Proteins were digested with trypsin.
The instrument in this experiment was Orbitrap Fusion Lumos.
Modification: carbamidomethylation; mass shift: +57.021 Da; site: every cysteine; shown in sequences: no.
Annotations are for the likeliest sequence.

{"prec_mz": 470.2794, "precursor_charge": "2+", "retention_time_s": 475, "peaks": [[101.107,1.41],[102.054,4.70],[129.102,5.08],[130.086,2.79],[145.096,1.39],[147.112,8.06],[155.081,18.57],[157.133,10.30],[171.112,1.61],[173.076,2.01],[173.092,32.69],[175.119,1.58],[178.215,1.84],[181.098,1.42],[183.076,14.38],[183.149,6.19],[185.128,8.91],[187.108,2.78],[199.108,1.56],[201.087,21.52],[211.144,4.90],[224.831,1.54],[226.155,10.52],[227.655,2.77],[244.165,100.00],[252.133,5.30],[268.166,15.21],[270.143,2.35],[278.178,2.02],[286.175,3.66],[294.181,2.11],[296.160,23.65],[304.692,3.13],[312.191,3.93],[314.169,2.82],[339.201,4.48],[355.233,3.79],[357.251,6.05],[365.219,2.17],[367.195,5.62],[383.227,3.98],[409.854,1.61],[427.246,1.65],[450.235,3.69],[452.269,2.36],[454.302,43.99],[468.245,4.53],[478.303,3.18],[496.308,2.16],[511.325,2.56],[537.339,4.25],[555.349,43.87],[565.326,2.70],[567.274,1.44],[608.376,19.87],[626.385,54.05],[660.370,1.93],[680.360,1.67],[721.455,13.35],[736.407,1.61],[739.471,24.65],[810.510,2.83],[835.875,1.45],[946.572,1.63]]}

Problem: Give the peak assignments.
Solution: imm. K (101.107), a1 (102.054), y1-H2O (129.102), y1-NH3 (130.086), y1 (147.112), internal AL-CO (157.133), internal TP-CO (171.112), a2 (173.092), internal TP-H2O (181.098), b2-H2O (183.076), internal PL-CO (183.149), internal AL (185.128), internal TP (199.108), b2 (201.087), internal PL (211.144), y2-H2O (226.155), y4^2 (227.655), y2 (244.165), internal ATP-H2O (252.133), internal ATP (270.143), y5^2 (278.178), a3 (286.175), internal TPL-H2O (294.181), b3-H2O (296.160), y6-H2O^2 (304.692), internal TPL (312.191), b3 (314.169), y3 (357.251), b4-H2O (367.195), internal LATP (383.227), y4 (454.302), b5-H2O (468.245), y5-H2O (537.339), y5 (555.349), y6-H2O (608.376), y6 (626.385), y7-H2O (721.455), y7 (739.471), y8 (810.510)

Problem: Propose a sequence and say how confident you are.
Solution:
1. EALATPLPK (prob. 0.99)

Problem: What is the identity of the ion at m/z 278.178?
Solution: The ion y5^2 gives the peak at m/z 278.178; it corresponds to the last 5 residues (TPLPK), charge 2+.